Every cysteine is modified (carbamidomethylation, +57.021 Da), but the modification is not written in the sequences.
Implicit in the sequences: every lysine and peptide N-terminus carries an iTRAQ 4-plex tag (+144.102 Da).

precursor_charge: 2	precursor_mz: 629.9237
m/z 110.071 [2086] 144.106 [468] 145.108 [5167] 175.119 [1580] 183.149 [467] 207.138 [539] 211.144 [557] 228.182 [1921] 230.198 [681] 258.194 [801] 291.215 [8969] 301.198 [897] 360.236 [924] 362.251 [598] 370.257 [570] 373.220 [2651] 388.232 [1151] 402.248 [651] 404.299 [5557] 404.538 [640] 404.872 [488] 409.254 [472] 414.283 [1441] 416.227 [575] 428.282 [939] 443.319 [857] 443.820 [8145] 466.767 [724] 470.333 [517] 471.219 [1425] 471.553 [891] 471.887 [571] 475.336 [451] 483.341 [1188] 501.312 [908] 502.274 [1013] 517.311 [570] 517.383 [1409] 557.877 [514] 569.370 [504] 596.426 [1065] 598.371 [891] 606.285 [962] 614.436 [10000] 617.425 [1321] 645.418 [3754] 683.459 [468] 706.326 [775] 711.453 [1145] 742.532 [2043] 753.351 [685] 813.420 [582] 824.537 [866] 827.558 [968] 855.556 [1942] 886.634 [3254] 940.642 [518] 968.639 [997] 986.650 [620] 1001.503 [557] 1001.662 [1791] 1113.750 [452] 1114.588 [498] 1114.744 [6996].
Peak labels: 291.215 = y(1); 404.299 = y(2); 517.383 = y(3); 614.436 = y(4); 886.634 = y(5); 443.820 = y(5)²⁺; 1001.662 = y(6); 258.194 = b(1); 373.220 = b(2); 645.418 = b(3); 855.556 = b(5); 428.282 = b(5)²⁺; 968.639 = b(6); 596.426 = y(4)-H2O; 230.198 = a(1); 617.425 = a(3); 827.558 = a(5); 940.642 = a(6); 183.149 = internal-PI-CO; 211.144 = internal-PI; 360.236 = internal-DK-CO; 370.257 = internal-KP; 388.232 = internal-DK; 483.341 = internal-KPI; 598.371 = internal-DKPI; 145.108 = tag ion
Top candidate: IDKPILK
How sure: 0.99
Error: -4.5 ppm
Share of listed intensity explained: 63%
Cleavages seen: 6 of 6
Protein: Large ribosomal subunit protein uL2 (Rpl8, P62918)
Position in protein: 175-181
Measured neutral mass: 1257.833 Da
Stretches of unproven order: none

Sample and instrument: Species of origin: Mus musculus. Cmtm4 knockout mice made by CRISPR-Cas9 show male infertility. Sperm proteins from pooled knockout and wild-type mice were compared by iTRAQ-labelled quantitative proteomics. Conditions of this sample: material: sperm; itraq mix: Cmtm4 knockout and wild type. The proteins underwent trypsin digestion. The mass spectrometer was Q Exactive.